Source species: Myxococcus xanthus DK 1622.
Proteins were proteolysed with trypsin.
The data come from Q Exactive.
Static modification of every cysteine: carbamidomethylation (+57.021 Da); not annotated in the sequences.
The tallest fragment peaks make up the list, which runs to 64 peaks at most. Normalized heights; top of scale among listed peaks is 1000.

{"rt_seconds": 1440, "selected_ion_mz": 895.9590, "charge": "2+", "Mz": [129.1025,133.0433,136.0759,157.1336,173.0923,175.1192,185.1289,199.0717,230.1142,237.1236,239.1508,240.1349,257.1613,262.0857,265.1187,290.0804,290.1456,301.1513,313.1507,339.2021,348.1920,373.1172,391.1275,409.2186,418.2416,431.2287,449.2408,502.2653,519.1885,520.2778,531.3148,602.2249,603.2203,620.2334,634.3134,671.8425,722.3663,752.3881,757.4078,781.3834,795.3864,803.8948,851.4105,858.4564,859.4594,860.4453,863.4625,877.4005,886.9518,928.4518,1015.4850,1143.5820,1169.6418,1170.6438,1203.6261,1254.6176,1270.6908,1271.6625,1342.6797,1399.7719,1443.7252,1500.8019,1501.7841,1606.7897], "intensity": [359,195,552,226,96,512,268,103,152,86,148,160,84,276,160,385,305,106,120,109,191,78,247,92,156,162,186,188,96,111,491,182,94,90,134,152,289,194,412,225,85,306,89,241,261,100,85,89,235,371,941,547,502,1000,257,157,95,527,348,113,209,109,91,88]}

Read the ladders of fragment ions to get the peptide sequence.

The neutral mass calculated from the precursor m/z 895.9590 and charge 2+ is 1789.903 Da.

y ladder from the C-terminus, baseline water + proton = 19.018:
y1 175.1192: +156.1014 = R
y2 290.1456: +115.0264 = D
y3 418.2416: +128.0960 = K
y5 634.3134: +216.0718 = possibly D + T, or E + S (order not shown)
y6 781.3834: +147.0700 = F
y7 928.4518: +147.0684 = F
y8 1015.4850: +87.0332 = S
y9 1143.5820: +128.0970 = K
y11 1342.6797: +199.0977 = possibly A + Q (order not shown)
y12 1443.7252: +101.0455 = T
y13 1606.7897: +163.0645 = Y
Delta (MH+ - last y): 184.12 = possibly A + L/I (order not shown)

b ions in order from the N-terminus, measured from a proton (1.007):
b2 185.1289: +184.1216 = possibly A + L/I (order not shown)
b3 348.1920: +163.0631 = Y
b4 449.2408: +101.0488 = T
b5 520.2778: +71.0370 = A
b 863.4625: +343.1847 = residues left unassigned
b 1501.7841: +638.3216 = residues left unassigned
MH+ less water exceeds the last b ion by 271.12, corresponding to possibly D + R (order not shown)

b 520.2778 plus y 1143.5820 differs from the neutral mass plus two protons by 128.06 = Q

Combined: <184.1216>YTAQKSFF<216.0718>KDR. These steps give only the mass of each gap.

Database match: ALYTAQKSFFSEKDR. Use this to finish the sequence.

Gap 184.1216 -> AL (184.121)
Gap 216.0718 -> SE (216.075)
The whole peptide comes to 1789.900 Da, against 1789.903 measured.

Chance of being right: 99%
Annotation: 175.1192: y1 +R; 290.1456: y2 +D; 418.2416: y3 +K; 634.3134: y5 +SE; 781.3834: y6 +F; 928.4518: y7 +F; 1015.4850: y8 +S; 1143.5820: y9 +K; 1342.6797: y11 +AQ; 671.8425: y11²⁺; 1443.7252: y12 +T; 722.3663: y12²⁺; 1606.7897: y13 +Y; 803.8948: y13²⁺; 860.4453: y14²⁺ +L; 185.1289: b2 +AL; 348.1920: b3 +Y; 449.2408: b4 +T; 520.2778: b5 +A; 863.4625: b8 +QKS; 1501.7841: b13; 1254.6176: y10-NH3; 795.3864: y13-NH3²⁺; 431.2287: b4-H2O; 502.2653: b5-H2O; 157.1336: a2; 886.9518: prec-H2O²⁺; 173.0923: internal TA; 237.1236: internal YT-CO; 257.1613: internal QK; 265.1187: internal YT; 301.1513: internal TAQ; 136.0759: imm(Y)
Further peaks fit a co-eluting peptide: CETGATPTITPEPSTVK [z=2] - 290.0804: b2; 391.1275: b3; 519.1885: b5; 531.3148: y5; 620.2334: b6; 757.4078: y7; 858.4564: y8; 1169.6418: y11; 1270.6908: y12